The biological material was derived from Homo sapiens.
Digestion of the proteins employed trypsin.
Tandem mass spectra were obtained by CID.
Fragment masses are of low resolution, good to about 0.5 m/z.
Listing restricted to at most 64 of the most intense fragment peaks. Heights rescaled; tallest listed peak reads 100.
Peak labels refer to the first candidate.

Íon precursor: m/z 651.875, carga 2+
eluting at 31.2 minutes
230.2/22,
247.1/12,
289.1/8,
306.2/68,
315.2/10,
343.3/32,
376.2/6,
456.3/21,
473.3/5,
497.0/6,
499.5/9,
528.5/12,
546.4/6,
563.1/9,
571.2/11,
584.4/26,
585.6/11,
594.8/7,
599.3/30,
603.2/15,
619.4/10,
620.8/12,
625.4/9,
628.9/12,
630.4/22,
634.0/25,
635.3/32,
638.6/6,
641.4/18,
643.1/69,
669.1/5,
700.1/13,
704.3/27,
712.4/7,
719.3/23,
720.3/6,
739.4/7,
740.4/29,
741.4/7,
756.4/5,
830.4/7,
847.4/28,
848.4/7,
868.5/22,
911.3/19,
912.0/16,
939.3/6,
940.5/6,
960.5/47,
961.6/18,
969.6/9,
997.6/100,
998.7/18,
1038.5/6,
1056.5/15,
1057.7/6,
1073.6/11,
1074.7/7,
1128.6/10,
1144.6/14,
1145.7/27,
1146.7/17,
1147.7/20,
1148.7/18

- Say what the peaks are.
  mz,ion
306.2,y(2) +MR
563.1,y(4) +QE
719.3,y(6) +GV
847.4,y(7) +Q
960.5,y(8) +L
343.3,b(1) +[TMT6plex]-L
456.3,b(2) +L
584.4,b(3) +Q
641.4,b(4) +G
740.4,b(5) +V
868.5,b(6) +Q
997.6,b(7) +E
1128.6,b(8) +M
289.1,y(2)-NH3
830.4,y(7)-NH3
315.2,a(1)
712.4,a(5)
969.6,a(7)
643.1,p-H2O 2+
720.3,y(6) iso1
741.4,b(5) iso1
848.4,y(7) iso1
961.6,y(8) iso1
998.7,b(7) iso1

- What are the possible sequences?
  * [TMT6plex]-LLQGVQEMR - almost certain, 99%

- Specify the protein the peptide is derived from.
  Pleckstrin homology-like domain family B member 3 (PHLDB3, Q6NSJ2), residues 215 to 223.

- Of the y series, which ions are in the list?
  y2, y4, y6, y7 and y8.

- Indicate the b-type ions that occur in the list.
  b1, b2, b3, b4, b5, b6, b7 and b8.

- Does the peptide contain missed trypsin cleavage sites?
  None were missed.